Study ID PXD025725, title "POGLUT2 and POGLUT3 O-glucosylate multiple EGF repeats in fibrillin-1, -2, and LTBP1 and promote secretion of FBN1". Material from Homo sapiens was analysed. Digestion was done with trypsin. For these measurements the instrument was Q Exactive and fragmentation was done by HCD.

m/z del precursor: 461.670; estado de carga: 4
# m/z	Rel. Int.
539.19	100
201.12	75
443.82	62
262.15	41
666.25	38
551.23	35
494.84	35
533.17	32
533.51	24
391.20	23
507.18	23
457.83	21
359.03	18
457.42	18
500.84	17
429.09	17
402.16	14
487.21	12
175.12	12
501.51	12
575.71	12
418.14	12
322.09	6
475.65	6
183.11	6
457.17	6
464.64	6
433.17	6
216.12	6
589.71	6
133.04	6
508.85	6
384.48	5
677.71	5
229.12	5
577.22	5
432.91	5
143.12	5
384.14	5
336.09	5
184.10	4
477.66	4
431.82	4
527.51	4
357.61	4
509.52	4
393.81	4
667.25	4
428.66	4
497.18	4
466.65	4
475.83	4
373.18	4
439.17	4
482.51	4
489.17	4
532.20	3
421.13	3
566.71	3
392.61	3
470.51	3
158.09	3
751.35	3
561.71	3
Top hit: DLDEC(cam)AEGLHDC(cam)ESR with a calcium ion in place of two protons (+37.947 Da) (unlocalised), 0.90
From protein: Fibrillin-2 (FBN2, P35556)
Interpreted peaks:
ion	m/z
y13(3+)	539.19
a2	201.12
y2	262.15
y5	666.25
y4	551.23
y3	391.20
y11(3+)	457.83
parent-NH3(4+)	457.42
y12(3+)	500.84
y6(2+)	402.16
y8(2+)	487.21
y1	175.12
parent-H2O(4+)	457.17
y14(4+) isotope	433.17
b10(2+)	589.71
immonium C(cam)	133.04
b2	229.12
y14(4+)	432.91
y3-H2O	373.18
y1-NH3	158.09
y9-H2O(2+)	561.71